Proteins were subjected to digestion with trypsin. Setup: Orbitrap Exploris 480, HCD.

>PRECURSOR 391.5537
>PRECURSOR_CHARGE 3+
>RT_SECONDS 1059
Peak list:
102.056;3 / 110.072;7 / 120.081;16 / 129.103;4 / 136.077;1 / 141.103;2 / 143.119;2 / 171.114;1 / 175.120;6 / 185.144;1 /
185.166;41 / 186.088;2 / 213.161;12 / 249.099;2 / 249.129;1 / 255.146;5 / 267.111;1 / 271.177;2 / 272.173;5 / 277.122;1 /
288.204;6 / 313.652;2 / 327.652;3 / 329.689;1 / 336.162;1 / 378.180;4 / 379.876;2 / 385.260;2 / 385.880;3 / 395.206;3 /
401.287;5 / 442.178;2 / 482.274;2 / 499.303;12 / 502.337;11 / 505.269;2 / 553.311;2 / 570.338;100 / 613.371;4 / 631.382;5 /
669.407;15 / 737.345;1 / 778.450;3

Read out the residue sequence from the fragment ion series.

The 3+ precursor ion, m/z 391.5537, has neutral mass 1171.639 Da.

The y series is read from the C-terminus and starts from water plus a proton (19.018):
y1 175.120: +156.102 = R
y2 288.204: +113.084 = L/I
y3 401.287: +113.083 = L/I
y4 502.337: +101.050 = T
y5 631.382: +129.045 = E
y6 778.450: +147.068 = F
The gap from the last y ion to the whole peptide (MH+) is 394.20, which corresponds to a gap that this step does not resolve

Together the steps give {394.20}FETLLR, with each open stretch written as its mass. Any L could be I.

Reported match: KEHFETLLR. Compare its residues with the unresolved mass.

- KEH: calculated 394.196, observed 394.20
The peptide's calculated mass is 1171.635 Da.

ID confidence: 0.99
What each peak is: immonium E (102.06), immonium H (110.07), immonium F (120.08), y1 (175.12), y2-NH3 (271.18), y2 (288.20), b5-NH3^2+ (327.65), b5^2+ (336.16), b3-NH3 (378.18), p-NH3^3+ (385.88), b3 (395.21), y3 (401.29), y4 (502.34), y5-H2O (613.37), y5 (631.38), y6 (778.45)
Likely also present: LVANIPR/2 at m/z 391.75, with b2 (213.16), y2 (272.17), y3 (385.26), y4 (499.30), y5 (570.34), y6 (669.41)